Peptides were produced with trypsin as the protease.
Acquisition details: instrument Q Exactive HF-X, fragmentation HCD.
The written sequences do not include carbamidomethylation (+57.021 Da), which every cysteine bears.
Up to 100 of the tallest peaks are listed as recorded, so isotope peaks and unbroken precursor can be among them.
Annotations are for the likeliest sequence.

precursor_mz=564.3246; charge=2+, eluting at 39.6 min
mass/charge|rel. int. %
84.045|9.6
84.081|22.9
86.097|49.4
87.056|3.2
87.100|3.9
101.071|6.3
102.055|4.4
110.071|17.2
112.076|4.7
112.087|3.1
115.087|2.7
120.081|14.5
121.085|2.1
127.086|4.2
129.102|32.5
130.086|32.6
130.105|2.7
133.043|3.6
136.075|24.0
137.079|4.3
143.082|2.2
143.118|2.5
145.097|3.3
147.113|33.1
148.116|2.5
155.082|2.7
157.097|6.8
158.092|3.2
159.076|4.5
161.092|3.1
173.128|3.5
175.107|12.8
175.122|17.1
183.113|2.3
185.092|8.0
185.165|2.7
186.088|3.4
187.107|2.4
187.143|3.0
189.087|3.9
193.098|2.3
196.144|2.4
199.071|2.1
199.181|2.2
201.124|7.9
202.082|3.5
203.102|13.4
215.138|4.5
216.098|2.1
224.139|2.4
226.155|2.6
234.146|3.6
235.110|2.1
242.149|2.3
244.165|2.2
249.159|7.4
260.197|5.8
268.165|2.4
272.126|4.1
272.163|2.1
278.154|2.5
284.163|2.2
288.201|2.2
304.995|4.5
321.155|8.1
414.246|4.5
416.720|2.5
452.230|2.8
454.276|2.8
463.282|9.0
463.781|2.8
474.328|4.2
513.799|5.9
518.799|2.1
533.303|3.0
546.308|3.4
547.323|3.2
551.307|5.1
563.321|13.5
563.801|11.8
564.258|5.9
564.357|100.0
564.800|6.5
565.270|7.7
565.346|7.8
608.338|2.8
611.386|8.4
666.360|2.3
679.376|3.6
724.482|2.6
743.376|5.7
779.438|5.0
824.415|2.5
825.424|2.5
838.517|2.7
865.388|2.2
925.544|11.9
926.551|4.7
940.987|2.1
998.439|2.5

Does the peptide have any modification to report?
No modification to report.

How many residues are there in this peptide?
10 residues.

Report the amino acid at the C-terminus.
K, that is, lysine.

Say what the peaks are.
mz,ion
147.113,y1
260.197,y2
474.328,y4
611.386,y5
838.517,y7
925.544,y8
513.799,y9++
203.102,b2
129.102,y1-H2O
130.086,y1-NH3
454.276,y8-H2O++
185.092,b2-H2O
272.126,b3-H2O
175.107,a2
84.081,K-NH3 immonium
86.097,L/I immonium
87.056,N immonium
110.071,H immonium
87.100,L/I immonium isotope
130.105,y1-H2O isotope
148.116,y1 isotope
926.551,y8 isotope

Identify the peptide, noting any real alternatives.
TTSNIHTLIK
P(correct): 99%

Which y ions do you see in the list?
y1, y2, y4, y5, y7, y8 and y9.

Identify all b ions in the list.
b2.